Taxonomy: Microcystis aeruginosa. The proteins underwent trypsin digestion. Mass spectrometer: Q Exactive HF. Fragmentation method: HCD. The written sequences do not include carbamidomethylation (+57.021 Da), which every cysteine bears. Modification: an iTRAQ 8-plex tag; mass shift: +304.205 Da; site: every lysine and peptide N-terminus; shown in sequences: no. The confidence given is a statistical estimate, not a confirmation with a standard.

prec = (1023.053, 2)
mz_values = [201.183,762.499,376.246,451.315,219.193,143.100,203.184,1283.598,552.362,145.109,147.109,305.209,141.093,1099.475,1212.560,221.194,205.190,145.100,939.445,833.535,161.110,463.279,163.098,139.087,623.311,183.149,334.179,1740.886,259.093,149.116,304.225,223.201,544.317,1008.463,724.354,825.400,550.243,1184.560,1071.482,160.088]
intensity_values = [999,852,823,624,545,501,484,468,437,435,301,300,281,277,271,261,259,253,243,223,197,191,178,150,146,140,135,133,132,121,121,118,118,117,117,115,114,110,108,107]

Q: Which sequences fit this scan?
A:
- ASCTTNCLAPITK [0.99]

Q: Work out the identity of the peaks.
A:
- tag ion, 305.209
- b1, 376.246
- y1, 451.315
- b2, 463.279
- y2, 552.362
- b3, 623.311
- b4, 724.354
- y4, 762.499
- b5, 825.400
- y5, 833.535
- b6, 939.445
- a7, 1071.482
- b7, 1099.475
- a8, 1184.560
- b8, 1212.560
- b9, 1283.598